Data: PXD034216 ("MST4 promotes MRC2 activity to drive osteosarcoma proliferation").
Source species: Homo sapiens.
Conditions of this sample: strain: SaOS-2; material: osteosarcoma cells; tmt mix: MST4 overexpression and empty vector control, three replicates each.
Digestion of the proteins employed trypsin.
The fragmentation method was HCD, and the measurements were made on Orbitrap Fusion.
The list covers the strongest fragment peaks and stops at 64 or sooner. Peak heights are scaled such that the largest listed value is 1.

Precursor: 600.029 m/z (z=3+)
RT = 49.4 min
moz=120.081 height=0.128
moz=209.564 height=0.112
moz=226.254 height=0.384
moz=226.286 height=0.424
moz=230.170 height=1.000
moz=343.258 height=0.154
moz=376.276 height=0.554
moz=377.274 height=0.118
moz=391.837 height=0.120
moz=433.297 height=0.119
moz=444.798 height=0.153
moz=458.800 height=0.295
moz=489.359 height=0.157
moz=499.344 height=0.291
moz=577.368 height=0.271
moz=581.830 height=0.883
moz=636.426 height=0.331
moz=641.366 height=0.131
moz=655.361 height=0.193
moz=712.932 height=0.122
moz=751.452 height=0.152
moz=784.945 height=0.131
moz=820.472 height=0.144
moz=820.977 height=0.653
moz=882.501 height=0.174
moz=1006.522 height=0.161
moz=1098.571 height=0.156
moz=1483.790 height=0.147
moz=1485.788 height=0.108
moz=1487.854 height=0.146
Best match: (tmt)-LK(tmt)SEMDFLK(tmt)
How sure: 99%
Mods: a TMT 6/10/11-plex tag on the N-terminus, a TMT 6/10/11-plex tag on K2 and a TMT 6/10/11-plex tag on K9
Matched intensity: 53%
Protein's organism: Homo sapiens
Measured neutral mass: 1797.065 Da
Order not fixed by the main ion series: S3-E4
Annotation: 376.276 y(1), 489.359 y(2), 636.426 y(3), 751.452 y(4), 882.501 y(5), 1098.571 y(7), 343.258 b(1), 458.800 b(4)(2+), 581.830 b(6)(2+), 655.361 b(7)(2+), 120.081 F immonium, 230.170 intact tag